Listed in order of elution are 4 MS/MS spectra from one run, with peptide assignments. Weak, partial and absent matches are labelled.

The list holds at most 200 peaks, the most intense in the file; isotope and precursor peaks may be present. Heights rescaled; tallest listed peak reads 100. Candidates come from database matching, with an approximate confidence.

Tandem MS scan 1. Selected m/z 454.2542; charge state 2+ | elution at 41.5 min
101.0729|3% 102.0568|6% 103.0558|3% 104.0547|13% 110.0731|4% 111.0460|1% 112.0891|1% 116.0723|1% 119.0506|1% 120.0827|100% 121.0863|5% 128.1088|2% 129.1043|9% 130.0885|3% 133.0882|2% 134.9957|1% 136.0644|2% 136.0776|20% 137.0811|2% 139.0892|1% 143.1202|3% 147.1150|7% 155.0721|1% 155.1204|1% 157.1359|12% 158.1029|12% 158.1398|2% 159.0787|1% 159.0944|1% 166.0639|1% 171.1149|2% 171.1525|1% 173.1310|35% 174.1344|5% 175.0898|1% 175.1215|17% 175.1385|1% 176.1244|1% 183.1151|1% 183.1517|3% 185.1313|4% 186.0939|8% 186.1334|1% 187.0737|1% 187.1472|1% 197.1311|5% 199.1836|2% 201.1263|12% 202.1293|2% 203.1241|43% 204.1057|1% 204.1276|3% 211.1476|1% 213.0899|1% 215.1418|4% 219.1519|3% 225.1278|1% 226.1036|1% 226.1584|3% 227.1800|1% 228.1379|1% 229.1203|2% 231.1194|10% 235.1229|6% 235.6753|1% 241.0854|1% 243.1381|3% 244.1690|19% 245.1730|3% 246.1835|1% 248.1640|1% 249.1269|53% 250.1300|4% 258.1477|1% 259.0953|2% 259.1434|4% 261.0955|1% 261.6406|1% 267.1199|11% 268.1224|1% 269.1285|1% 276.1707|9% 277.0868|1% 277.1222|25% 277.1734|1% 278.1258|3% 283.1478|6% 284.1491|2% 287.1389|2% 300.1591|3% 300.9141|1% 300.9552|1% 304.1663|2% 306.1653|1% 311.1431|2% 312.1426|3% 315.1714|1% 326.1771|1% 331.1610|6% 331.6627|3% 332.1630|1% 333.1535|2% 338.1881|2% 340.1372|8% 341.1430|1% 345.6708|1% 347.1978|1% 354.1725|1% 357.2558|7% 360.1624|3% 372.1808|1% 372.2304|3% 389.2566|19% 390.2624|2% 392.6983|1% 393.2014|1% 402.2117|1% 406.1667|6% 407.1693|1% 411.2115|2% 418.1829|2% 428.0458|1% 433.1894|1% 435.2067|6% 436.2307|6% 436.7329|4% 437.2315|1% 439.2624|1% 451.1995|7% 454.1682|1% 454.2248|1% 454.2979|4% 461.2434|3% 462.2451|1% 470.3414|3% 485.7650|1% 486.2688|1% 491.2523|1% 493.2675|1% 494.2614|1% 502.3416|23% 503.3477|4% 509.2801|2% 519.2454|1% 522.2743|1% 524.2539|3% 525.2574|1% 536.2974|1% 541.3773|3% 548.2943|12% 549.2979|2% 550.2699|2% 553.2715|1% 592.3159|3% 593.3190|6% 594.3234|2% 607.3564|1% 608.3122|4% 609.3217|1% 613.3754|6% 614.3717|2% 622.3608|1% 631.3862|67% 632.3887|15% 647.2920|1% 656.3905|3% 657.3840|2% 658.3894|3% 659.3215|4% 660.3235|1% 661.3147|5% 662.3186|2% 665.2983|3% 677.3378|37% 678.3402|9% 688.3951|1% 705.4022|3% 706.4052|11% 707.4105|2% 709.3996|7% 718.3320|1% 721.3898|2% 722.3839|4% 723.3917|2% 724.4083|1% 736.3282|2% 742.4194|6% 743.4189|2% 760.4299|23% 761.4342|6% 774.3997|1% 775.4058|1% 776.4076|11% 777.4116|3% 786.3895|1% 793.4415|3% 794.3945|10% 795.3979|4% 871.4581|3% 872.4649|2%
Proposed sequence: FQ[Deamidated]ELITR (confidence 0.99)
Ions assigned: 102.0568 (imm E) | 112.0891 (imm R-NH3) | 120.0827 (imm F) | 121.0863 (imm F M+1) | 175.1215 (y1) | 176.1244 (y1 M+1) | 187.1472 (internal IT-CO) | 197.1311 (internal IT-H2O) | 199.1836 (internal LI-CO) | 215.1418 (internal IT) | 225.1278 (internal EL-H2O) | 227.1800 (internal LI) | 241.0854 (internal Q[Deamidated]E-H2O) | 243.1381 (internal EL) | 249.1269 (a2) | 250.1300 (a2 M+1) | 259.0953 (internal Q[Deamidated]E) | 259.1434 (y2-NH3) | 276.1707 (y2) | 277.1222 (b2) | 277.1734 (y2 M+1) | 278.1258 (b2 M+1) | 354.1725 (internal Q[Deamidated]EL-H2O) | 372.1808 (internal Q[Deamidated]EL) | 372.2304 (y3-NH3) | 389.2566 (y3) | 390.2624 (y3 M+1) | 406.1667 (b3) | 407.1693 (b3 M+1) | 502.3416 (y4) | 503.3477 (y4 M+1) | 613.3754 (y5-H2O) | 631.3862 (y5) | 632.3887 (y5 M+1) | 742.4194 (y6-H2O) | 743.4189 (y6-H2O M+1) | 760.4299 (y6) | 761.4342 (y6 M+1)

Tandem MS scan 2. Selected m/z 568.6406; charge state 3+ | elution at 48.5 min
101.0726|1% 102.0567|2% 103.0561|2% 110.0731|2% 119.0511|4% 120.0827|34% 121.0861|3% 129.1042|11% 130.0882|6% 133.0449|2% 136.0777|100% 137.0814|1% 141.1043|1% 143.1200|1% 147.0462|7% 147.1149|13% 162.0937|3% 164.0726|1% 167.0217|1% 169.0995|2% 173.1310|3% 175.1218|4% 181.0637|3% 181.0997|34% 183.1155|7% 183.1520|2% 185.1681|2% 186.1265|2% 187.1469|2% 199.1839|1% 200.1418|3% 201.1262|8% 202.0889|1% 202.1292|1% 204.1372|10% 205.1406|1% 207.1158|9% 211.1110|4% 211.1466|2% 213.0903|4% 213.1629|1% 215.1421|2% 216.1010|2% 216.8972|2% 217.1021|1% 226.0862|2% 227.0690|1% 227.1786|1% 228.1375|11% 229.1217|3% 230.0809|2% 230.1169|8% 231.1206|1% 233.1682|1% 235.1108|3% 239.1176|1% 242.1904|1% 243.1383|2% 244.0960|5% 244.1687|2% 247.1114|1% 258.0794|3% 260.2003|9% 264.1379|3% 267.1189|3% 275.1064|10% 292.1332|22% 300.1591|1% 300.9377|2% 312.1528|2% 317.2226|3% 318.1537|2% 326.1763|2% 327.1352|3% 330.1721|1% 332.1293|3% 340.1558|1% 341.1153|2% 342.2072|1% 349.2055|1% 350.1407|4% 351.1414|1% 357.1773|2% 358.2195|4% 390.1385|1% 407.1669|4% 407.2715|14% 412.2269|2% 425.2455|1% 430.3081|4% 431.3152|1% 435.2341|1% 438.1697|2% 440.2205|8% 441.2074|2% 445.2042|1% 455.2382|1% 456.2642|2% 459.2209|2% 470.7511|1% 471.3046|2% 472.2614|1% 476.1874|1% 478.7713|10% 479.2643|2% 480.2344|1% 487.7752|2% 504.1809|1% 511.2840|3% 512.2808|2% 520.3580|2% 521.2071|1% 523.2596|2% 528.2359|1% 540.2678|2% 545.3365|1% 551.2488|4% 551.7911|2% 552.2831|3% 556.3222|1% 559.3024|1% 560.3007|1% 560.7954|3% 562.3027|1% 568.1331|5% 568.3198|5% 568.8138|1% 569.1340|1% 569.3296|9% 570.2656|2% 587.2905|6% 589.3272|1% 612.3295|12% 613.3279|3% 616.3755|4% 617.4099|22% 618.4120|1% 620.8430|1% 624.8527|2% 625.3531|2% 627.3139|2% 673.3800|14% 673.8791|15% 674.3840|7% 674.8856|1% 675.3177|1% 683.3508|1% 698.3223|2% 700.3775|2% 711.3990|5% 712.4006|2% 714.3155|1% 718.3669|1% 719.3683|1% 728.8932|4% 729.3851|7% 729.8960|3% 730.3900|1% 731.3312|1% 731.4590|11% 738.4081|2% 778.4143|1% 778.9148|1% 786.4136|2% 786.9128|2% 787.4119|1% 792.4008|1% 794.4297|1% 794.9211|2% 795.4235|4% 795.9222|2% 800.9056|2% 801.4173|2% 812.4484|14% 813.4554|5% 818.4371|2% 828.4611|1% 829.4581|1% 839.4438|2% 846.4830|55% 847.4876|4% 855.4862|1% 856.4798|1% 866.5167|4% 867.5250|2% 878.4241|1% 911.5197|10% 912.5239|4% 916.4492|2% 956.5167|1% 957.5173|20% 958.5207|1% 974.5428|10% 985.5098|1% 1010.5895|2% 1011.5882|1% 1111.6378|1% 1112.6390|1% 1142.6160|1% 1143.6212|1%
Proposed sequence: FSDIETVVTVTAQHR picked at isotope +1 (confidence 0.90)
Ions assigned: 101.0726 (imm Q) | 102.0567 (imm E) | 110.0731 (imm H) | 120.0827 (imm F) | 121.0861 (imm F M+1) | 175.1218 (y1) | 207.1158 (a2) | 235.1108 (b2) | 332.1293 (b3-H2O) | 350.1407 (b3) | 351.1414 (b3 M+1) | 456.2642 (y8^2) | 511.2840 (y4) | 556.3222 (y10^2) | 562.3027 (prec-H2O^3) | 612.3295 (y5) | 613.3279 (y5 M+1) | 620.8430 (y11^2) | 711.3990 (y6) | 712.4006 (y6 M+1) | 778.4143 (y14^2) | 778.9148 (y14^2 M+1) | 795.4235 (y7-NH3) | 812.4484 (y7) | 813.4554 (y7 M+1) | 911.5197 (y8) | 912.5239 (y8 M+1) | 1010.5895 (y9) | 1011.5882 (y9 M+1) | 1111.6378 (y10) | 1112.6390 (y10 M+1)

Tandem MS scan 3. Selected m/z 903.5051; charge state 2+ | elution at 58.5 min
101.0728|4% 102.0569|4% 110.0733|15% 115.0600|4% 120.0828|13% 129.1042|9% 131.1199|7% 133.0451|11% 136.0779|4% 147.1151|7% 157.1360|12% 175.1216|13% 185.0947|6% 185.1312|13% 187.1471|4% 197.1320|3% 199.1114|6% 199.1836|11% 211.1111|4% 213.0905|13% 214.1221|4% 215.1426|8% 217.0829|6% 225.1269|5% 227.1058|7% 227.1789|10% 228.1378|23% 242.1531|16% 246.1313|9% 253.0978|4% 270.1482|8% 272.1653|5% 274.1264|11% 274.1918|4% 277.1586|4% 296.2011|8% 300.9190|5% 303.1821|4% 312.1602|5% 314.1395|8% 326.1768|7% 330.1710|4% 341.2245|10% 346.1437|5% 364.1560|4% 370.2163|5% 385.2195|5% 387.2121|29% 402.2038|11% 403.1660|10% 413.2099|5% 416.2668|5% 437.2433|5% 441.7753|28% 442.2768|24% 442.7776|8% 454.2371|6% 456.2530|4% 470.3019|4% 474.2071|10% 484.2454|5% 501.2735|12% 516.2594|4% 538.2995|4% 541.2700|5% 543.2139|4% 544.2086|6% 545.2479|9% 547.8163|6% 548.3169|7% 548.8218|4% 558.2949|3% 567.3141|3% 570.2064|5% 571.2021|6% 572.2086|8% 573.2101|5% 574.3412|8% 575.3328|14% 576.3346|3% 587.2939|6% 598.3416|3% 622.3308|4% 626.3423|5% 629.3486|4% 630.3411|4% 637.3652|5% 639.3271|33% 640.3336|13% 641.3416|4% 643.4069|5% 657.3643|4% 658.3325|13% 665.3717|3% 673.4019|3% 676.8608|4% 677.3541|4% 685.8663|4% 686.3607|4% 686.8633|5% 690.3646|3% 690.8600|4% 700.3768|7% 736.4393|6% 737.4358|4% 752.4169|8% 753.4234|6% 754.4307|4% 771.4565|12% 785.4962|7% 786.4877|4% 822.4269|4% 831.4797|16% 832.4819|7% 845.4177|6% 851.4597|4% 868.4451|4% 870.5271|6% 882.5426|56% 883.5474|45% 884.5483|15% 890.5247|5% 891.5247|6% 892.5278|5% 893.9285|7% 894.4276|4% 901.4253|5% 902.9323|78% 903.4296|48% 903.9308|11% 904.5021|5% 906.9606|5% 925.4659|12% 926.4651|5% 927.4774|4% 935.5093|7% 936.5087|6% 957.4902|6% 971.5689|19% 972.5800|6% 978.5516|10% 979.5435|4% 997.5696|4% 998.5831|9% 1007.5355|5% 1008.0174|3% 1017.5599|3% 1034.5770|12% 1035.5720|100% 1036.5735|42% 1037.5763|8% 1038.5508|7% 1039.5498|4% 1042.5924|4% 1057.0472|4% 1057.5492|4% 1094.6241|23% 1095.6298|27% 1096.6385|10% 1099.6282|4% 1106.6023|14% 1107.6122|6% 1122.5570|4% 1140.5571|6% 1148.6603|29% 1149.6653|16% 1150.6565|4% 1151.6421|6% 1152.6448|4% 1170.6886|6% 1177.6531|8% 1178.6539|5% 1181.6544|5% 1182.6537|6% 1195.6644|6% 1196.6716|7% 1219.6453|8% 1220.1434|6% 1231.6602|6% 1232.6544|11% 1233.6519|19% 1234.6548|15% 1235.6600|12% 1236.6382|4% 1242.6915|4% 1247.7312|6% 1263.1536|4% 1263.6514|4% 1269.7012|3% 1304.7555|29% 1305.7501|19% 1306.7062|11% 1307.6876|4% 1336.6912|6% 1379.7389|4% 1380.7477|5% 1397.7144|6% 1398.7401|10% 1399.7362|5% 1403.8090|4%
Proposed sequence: SSLNVGVLGFGTVGSGVVR picked at isotope +1 (confidence 0.50); else SSLN[Deamidated]VGVLGFGTVGSGVVR (confidence 0.35)
A deamidated peptide is hard to tell from a heavier isotope of the unmodified one.
Ions assigned for the leading candidate: 120.0828 (imm F) | 175.1216 (y1) | 270.1482 (b3-H2O) | 274.1918 (y2) | 370.2163 (internal NVGV) | 402.2038 (b4) | 484.2454 (b5-NH3) | 501.2735 (b5) | 541.2700 (b6-NH3) | 558.2949 (b6) | 574.3412 (y6) | 657.3643 (b7) | 673.4019 (y7) | 831.4797 (y9) | 832.4819 (y9 M+1) | 978.5516 (y10) | 1017.5599 (y11-H2O) | 1035.5720 (y11) | 1036.5735 (y11 M+1) | 1037.5763 (y11 M+2) | 1148.6603 (y12) | 1149.6653 (y12 M+1) | 1247.7312 (y13) | 1304.7555 (y14) | 1305.7501 (y14 M+1) | 1403.8090 (y15)

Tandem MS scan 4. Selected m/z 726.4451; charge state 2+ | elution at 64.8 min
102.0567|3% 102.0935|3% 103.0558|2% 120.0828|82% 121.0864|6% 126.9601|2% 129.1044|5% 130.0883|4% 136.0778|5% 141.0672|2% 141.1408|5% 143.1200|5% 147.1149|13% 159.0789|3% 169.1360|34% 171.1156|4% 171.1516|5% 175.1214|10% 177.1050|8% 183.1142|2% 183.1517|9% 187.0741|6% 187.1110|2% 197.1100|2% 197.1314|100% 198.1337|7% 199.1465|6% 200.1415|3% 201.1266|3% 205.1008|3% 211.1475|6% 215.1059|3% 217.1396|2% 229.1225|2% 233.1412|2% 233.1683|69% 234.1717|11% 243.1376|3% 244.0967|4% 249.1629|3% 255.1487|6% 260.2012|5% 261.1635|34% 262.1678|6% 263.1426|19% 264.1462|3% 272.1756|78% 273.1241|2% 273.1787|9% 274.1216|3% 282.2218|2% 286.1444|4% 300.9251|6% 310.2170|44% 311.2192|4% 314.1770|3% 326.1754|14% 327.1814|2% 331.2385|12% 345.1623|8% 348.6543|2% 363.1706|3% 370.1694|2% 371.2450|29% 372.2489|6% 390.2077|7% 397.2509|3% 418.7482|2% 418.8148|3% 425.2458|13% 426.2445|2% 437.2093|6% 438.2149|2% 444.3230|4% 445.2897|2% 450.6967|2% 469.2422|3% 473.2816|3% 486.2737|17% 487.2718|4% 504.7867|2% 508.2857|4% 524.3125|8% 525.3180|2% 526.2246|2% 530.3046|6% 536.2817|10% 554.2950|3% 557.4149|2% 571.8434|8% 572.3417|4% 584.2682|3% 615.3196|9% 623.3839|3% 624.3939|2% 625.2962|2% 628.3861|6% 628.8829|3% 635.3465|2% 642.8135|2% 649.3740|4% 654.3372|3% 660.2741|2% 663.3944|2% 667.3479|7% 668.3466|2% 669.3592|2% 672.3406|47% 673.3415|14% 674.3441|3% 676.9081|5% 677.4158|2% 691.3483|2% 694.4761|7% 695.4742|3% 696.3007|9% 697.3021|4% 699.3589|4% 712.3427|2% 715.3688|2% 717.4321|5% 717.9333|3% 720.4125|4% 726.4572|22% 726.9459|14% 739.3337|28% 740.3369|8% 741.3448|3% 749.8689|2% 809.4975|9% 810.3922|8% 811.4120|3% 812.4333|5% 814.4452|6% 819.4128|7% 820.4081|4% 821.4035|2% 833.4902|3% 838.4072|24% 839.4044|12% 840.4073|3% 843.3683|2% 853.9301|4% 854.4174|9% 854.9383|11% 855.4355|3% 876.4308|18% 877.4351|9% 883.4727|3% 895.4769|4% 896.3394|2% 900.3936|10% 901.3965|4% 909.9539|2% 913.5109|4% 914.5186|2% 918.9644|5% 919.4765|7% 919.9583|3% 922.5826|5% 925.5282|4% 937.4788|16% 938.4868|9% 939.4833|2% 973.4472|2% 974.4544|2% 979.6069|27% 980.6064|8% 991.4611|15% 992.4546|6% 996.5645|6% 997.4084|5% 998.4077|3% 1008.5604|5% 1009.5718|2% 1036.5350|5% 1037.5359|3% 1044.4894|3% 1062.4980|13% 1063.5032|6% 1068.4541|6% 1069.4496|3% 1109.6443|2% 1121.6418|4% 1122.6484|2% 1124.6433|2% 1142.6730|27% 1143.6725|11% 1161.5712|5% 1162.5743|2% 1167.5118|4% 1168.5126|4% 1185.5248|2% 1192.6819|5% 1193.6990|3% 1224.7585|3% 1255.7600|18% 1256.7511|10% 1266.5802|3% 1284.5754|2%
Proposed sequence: [Delta:H(2)C(2)]-VALYGIDHLIALK (confidence 0.50)
Ions assigned: 129.1044 (y1-H2O) | 130.0883 (y1-NH3) | 136.0778 (imm Y) | 147.1149 (y1) | 169.1360 (a2) | 197.1314 (b2) | 198.1337 (b2 M+1) | 260.2012 (y2) | 282.2218 (a3) | 286.1444 (internal GID) | 310.2170 (b3) | 311.2192 (b3 M+1) | 331.2385 (y3) | 444.3230 (y4) | 445.2897 (a4) | 473.2816 (b4) | 504.7867 (b9^2) | 530.3046 (b5) | 557.4149 (y5) | 571.8434 (y10^2) | 572.3417 (y10^2 M+1) | 628.3861 (y11^2) | 628.8829 (y11^2 M+1) | 694.4761 (y6) | 695.4742 (y6 M+1) | 717.4321 (prec-H2O^2) | 717.9333 (prec-H2O^2 M+1) | 809.4975 (y7) | 895.4769 (b8) | 922.5826 (y8) | 979.6069 (y9) | 980.6064 (y9 M+1) | 1008.5604 (b9) | 1009.5718 (b9 M+1) | 1121.6418 (b10) | 1122.6484 (b10 M+1) | 1142.6730 (y10) | 1143.6725 (y10 M+1) | 1192.6819 (b11) | 1255.7600 (y11)

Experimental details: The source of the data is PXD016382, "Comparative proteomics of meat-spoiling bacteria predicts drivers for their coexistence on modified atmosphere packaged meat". Recorded for this sample: material: bacterial cells; medium: meat simulation medium; time: exponential growth phase. Cleaved with trypsin. Spectra were recorded on Q Exactive HF-X using HCD fragmentation.